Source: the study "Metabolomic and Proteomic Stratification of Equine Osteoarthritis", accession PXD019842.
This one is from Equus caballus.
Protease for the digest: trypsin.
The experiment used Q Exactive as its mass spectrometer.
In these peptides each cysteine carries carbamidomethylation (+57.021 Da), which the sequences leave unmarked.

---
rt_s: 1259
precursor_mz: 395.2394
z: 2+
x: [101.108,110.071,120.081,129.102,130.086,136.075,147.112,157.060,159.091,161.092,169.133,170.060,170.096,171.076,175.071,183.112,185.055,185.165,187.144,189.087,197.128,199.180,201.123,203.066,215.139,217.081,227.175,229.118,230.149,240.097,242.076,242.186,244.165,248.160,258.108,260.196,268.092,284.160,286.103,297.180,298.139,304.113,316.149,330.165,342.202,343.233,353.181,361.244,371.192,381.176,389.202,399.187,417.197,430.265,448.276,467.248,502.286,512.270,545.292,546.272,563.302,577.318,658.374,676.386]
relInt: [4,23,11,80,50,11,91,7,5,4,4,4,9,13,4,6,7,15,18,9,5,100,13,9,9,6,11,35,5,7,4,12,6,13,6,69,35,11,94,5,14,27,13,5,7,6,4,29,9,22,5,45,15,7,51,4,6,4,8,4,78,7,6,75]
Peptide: ILDSTLK
Est. probability: 99%
Modified residues: none; Chemical formula: C35H64N8O12; Theoretical neutral mass: 788.4644 Da; Precursor error: -0.2 ppm; Share of listed intensity explained: 76%; Bonds covered: 6 of 6; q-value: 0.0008; Neutral mass: 788.464 Da
Fragment ions: 199.180 = a2; 286.103 = internal-DST-H2O; 147.112 = y1; 129.102 = y1-H2O; 563.302 = y5; 676.386 = y6; 260.196 = y2; 448.276 = y4; 130.086 = y1-NH3; 229.118 = internal-LD; 361.244 = y3; 304.113 = internal-DST; 187.144 = internal-TL-CO; 417.197 = internal-LDST; 298.139 = internal-LDS-H2O; 171.076 = internal-ST-H2O; 201.123 = internal-LD-CO; 316.149 = internal-LDS; 242.186 = y2-H2O; 227.175 = b2; 189.087 = internal-ST; 215.139 = internal-TL; 203.066 = internal-DS; 545.292 = y5-H2O; 185.055 = internal-DS-H2O; 342.202 = b3; 430.265 = y4-H2O; 343.233 = y3-H2O; 658.374 = y6-H2O; 197.128 = internal-TL-H2O; 512.270 = b5-H2O; 101.108 = K immonium; 546.272 = y5-NH3; 175.071 = internal-DS-CO; 161.092 = internal-ST-CO